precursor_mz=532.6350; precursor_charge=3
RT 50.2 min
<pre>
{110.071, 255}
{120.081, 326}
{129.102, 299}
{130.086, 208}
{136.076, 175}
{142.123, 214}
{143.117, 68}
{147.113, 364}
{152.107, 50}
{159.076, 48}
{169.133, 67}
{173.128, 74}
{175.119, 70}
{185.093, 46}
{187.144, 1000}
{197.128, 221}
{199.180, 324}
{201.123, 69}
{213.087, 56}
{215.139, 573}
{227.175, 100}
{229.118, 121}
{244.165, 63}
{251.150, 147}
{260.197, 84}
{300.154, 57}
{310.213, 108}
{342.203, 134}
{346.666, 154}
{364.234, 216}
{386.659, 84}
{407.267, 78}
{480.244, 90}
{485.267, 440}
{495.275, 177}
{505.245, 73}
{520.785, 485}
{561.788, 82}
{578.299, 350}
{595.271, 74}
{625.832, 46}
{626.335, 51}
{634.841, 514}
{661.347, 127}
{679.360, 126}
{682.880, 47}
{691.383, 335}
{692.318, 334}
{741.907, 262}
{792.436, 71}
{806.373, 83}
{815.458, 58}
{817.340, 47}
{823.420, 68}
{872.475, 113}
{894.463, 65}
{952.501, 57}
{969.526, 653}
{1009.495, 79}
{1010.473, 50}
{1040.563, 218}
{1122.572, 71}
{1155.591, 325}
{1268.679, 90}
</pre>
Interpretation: ITIIDAPGHRDFIK (99%)
Modifications: none | Calculated mass: 1594.8831 Da | Intensity explained: 72% | Backbone bonds with an ion: 11 of 13 | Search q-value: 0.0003 | Cleavage: one end was not made by the enzyme | Order not fixed by the main ion series: H9-D11
Annotation:
- immonium H, 110.071
- immonium F, 120.081
- y1-18, 129.102
- y1-17, 130.086
- y1, 147.113
- a2, 187.144
- b2-18, 197.128
- int(II-28), 199.180
- int(ID-28), 201.123
- b2, 215.139
- int(II), 227.175
- int(ID), 229.118
- y2, 260.197
- int(IDA), 300.154
- b3-18, 310.213
- int(IID), 342.203
- y3, 407.267
- y8^2+, 485.267
- y9^2+, 520.785
- y10^2+, 578.299
- y11-18^2+, 625.832
- y11-18^2+ 13C, 626.335
- y11^2+, 634.841
- y12^2+, 691.383
- y13^2+, 741.907
- y6, 815.458
- y7, 872.475
- y8-17, 952.501
- y8, 969.526
- y9, 1040.563
- y10, 1155.591
- y11, 1268.679

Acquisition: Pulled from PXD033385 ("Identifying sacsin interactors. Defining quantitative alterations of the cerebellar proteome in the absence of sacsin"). Species listed for the study: Homo sapiens and Mus musculus. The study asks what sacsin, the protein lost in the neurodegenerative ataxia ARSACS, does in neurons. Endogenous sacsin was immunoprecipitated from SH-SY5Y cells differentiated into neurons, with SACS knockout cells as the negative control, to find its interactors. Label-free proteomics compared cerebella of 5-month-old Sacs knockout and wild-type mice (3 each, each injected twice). Recorded for this sample: strain: C57BL/6; material: cerebellum; genotype: Sacs knockout; extract: whole tissue lysate (8 M urea); method: Orbitrap Exploris 480. Enzymatic digestion was performed using trypsin. Fragmentation: HCD.